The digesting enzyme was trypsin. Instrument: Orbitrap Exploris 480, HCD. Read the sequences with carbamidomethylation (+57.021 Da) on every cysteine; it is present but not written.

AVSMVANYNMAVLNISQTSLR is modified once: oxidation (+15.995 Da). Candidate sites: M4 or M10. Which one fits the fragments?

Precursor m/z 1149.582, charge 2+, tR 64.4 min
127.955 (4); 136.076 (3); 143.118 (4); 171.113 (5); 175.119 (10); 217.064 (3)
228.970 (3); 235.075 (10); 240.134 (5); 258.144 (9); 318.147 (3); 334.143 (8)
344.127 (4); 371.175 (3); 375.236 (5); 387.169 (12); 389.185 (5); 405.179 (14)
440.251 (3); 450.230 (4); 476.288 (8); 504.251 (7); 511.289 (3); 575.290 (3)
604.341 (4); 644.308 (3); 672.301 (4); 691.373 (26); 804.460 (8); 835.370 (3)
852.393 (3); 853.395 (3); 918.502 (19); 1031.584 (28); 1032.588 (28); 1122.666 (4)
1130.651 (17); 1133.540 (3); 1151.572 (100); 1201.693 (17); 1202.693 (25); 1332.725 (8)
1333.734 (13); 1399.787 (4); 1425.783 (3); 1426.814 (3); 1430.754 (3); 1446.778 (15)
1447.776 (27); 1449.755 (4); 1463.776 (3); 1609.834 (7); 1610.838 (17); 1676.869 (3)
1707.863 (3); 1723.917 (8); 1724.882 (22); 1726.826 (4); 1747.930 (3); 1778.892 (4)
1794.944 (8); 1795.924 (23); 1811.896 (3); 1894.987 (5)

The modification sits at M4, so the peptide is AVSM(+15.99)VANYNMAVLNISQTSLR. The ions b4 at 405.179, y12 at 1332.725 and y13 at 1446.778 fit M4 and not M10.

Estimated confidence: 99%
Fragment assignments:
imm Y	136.076
a2	143.118
b2	171.113
y1	175.119
internal SM(+15.99)-18	217.064
internal SM(+15.99)	235.075
b3-18	240.134
b3	258.144
internal M(+15.99)VA	318.147
internal VSM(+15.99)	334.143
y3	375.236
b4-18	387.169
b4	405.179
b5-64	440.251
y4	476.288
b5	504.251
b6-64	511.289
b6	575.290
y5	604.341
b7-17	672.301
y6	691.373
y7	804.460
b8-17	835.370
b8	852.393
b8 13C	853.395
y8	918.502
y9	1031.584
y9 13C	1032.588
y10	1130.651
y11	1201.693
y11 13C	1202.693
y12	1332.725
y12 13C	1333.734
y13	1446.778
y14	1609.834
y16	1794.944